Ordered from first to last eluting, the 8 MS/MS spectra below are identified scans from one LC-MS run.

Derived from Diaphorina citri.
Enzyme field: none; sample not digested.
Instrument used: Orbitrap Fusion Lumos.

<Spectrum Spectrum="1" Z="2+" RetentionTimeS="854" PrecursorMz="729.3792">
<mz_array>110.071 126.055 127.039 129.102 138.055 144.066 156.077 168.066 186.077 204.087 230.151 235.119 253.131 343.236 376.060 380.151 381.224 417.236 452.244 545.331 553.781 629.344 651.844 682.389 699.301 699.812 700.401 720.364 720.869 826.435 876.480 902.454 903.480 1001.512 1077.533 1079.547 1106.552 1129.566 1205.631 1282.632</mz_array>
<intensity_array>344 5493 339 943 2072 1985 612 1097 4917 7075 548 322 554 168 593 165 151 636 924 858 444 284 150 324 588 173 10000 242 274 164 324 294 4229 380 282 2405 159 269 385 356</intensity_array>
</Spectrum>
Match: AEKQVYSRDKPH
Confidence: very likely, 90%
Residues whose order the peaks leave open: A1-E2, Y6-D9
What each peak is:
- y1, 156.08
- y2, 253.13
- b10, 1205.63
- y8, 1001.51
- imm. H, 110.07
- y2-18, 235.12
- y7, 902.45
- y10(2+), 629.34
- b9, 1077.53
- precursor-17(2+), 720.87
- y9, 1129.57
- precursor-18(2+), 720.36
- y3, 381.22
- b11(2+), 651.84

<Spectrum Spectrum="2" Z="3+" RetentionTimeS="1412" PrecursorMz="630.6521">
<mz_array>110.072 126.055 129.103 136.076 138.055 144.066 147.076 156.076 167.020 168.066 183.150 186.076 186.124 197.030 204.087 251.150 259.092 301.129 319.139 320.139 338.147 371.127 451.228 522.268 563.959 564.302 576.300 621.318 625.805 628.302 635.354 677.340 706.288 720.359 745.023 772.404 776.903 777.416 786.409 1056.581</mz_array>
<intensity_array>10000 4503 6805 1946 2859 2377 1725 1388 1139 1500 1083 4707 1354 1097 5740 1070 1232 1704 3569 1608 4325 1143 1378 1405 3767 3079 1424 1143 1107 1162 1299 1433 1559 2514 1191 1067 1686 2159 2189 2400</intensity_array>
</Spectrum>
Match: AEHLAIKAAAAHSYHHY
Confidence: very likely, 90%
Residues whose order the peaks leave open: A1-E2, K7-H12, S13-H15, H16-Y17
What each peak is:
- imm. H, 110.07
- b3, 338.15
- y15(3+), 563.96
- y2, 319.14
- y13(2+), 720.36
- b15(2+), 786.41
- b15-18(2+), 777.42
- imm. Y, 136.08
- y2-18, 301.13
- y14(2+), 776.90
- b3-18, 320.14
- y5, 706.29
- b5, 522.27
- b4, 451.23
- b6, 635.35
- y11(2+), 628.30

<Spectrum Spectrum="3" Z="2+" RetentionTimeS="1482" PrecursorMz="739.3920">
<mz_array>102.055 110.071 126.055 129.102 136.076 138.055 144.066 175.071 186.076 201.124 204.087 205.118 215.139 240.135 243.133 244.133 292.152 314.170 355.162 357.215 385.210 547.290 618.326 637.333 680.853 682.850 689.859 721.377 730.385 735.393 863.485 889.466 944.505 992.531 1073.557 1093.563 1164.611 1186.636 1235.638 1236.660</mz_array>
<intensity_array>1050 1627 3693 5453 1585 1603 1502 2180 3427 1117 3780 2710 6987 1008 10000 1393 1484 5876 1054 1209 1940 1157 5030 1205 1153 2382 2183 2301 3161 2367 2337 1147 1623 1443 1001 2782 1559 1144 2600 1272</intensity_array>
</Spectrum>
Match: LEAATEKSKDLSSV
Confidence: near certain, 99%
Residues whose order the peaks leave open: S8-D10
What each peak is:
- b2, 243.13
- a2, 215.14
- b3, 314.17
- y12(2+), 618.33
- precursor-18(2+), 730.39
- y10, 1093.56
- y2, 205.12
- y12, 1235.64
- y13(2+), 682.85
- y7, 735.39
- y8, 863.49
- int. SS, 175.07
- b4, 385.21
- y11, 1164.61
- y3, 292.15
- y9, 992.53
- a4, 357.22
- b12(2+), 637.33
- y10(2+), 547.29
- b13(2+), 680.85
- b11, 1186.64
- int. LS, 201.12
- imm. E, 102.06
- b10, 1073.56

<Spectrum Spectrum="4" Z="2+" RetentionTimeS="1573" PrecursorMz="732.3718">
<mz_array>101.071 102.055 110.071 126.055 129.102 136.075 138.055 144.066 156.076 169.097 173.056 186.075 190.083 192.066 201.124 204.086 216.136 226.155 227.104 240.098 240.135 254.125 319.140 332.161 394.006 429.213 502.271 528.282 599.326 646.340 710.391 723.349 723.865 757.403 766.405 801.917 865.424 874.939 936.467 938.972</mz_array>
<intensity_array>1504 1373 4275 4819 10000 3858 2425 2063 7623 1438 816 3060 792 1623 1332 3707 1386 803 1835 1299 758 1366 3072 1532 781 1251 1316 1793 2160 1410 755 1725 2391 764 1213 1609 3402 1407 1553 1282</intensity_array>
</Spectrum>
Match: PPAYVAPAYSKYH
Confidence: very likely, 90%
Residues whose order the peaks leave open: P1-Y4, P7-K11
What each peak is:
- y1, 156.08
- imm. H, 110.07
- imm. Y, 136.08
- y7, 865.42
- y2, 319.14
- precursor-17(2+), 723.87
- b6, 599.33
- b5, 528.28
- y8, 936.47
- int. PAY, 332.16
- b4, 429.21
- int. APA, 240.14

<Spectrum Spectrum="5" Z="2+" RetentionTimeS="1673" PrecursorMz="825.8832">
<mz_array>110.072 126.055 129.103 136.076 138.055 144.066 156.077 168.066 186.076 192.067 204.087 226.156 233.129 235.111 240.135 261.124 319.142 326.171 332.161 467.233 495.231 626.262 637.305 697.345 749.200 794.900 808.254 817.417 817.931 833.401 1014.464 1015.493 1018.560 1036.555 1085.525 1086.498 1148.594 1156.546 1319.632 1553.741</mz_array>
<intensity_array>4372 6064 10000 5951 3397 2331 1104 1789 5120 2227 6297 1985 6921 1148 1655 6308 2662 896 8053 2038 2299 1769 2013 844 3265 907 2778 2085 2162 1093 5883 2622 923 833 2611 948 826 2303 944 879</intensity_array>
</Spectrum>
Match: PYAYAAPKYYGSHY
Confidence: near certain, 99%
Residues whose order the peaks leave open: P7-Y9, Y10-S12, H13-Y14
What each peak is:
- b3, 332.16
- a2, 233.13
- b2, 261.12
- imm. Y, 136.08
- y8, 1014.46
- imm. H, 110.07
- y2, 319.14
- y9, 1085.53
- y10, 1156.55
- b4, 495.23
- a4, 467.23
- b6, 637.31
- int. PK, 226.16
- y5, 626.26
- int. AAP, 240.14
- int. YA, 235.11
- y11, 1319.63
- y13, 1553.74

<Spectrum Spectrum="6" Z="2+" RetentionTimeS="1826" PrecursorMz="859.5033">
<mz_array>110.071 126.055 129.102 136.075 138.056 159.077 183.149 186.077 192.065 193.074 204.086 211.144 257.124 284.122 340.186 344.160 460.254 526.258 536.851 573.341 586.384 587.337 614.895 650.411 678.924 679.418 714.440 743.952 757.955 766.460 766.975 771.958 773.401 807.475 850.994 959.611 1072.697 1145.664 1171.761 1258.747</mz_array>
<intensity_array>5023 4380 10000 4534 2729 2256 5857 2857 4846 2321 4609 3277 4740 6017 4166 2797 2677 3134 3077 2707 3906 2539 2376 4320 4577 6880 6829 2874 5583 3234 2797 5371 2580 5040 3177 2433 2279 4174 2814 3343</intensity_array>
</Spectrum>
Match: ADPIEKHKLIIVGAGAS-[Amidated]
Confidence: near certain, 99%
Residues whose order the peaks leave open: A1-D2, I4-E5, K6-I10, G13-G15
What each peak is:
- b12(2+), 679.42
- b3, 284.12
- y15-17(2+), 757.96
- b15(2+), 771.96
- b16(2+), 807.48
- imm. H, 110.07
- int. GAGA, 257.12
- b10, 1145.66
- int. PIE, 340.19
- b11, 1258.75
- y15(2+), 766.46
- precursor-17(2+), 850.99
- b5, 526.26
- y7, 573.34
- y6, 460.25
- b7-18, 773.40
- a2, 159.08

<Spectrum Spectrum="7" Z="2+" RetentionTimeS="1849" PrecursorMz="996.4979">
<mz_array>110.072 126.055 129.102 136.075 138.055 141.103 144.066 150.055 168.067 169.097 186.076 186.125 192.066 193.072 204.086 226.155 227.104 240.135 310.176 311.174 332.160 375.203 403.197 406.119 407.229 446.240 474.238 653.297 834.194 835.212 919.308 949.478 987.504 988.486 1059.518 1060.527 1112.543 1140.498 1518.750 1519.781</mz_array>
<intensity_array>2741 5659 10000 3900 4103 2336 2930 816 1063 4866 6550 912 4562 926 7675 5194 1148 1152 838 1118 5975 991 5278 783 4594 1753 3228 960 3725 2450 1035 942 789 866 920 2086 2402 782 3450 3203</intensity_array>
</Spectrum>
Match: PAYAAPAYKPAYSAYPKY
Confidence: very likely, 90%
Residues whose order the peaks leave open: P1-A2, P6-K9, P10-Y15, K17-Y18
What each peak is:
- b3, 332.16
- b4, 403.20
- b2, 169.10
- y3, 407.23
- imm. Y, 136.08
- y13, 1518.75
- b5, 474.24
- a2, 141.10
- a5, 446.24
- int. AAP, 240.14
- int. AAPA, 311.17
- a4, 375.20
- int. PAYSAY, 653.30
- y9, 1059.52
- y2, 310.18
- precursor-18(2+), 987.50

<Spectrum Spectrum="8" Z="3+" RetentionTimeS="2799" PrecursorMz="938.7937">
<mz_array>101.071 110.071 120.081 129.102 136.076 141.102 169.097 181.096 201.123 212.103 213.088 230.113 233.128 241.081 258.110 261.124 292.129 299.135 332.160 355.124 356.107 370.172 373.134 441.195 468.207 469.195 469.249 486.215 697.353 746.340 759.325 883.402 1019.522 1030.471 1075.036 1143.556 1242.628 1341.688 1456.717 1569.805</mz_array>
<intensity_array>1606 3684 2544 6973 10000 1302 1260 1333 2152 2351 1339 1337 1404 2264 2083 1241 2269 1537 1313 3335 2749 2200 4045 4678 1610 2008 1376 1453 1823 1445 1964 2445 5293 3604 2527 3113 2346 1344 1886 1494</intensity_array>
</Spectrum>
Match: QEDIYQPNSAVLDVVIFHRDDNNI
Confidence: near certain, 99%
Residues whose order the peaks leave open: Q1-E2, Y5-Q6, P7-V11, R19-I24
What each peak is:
- imm. Y, 136.08
- y18(2+), 1019.52
- b3, 373.13
- imm. H, 110.07
- y8, 1030.47
- b3-18, 355.12
- y9, 1143.56
- b3-17, 356.11
- imm. F, 120.08
- y19-17(2+), 1075.04
- y7, 883.40
- int. PN, 212.10
- y10, 1242.63
- int. YQ, 292.13
- b2-17, 241.08
- int. PNSA, 370.17
- b2, 258.11
- b4-17, 469.20
- b6-18, 759.33
- y12, 1456.72
- b4-18, 468.21
- a1, 101.07
- int. PNS, 299.14
- y13, 1569.81
- b4, 486.22
- y6, 746.34
- y11, 1341.69
- a2, 230.11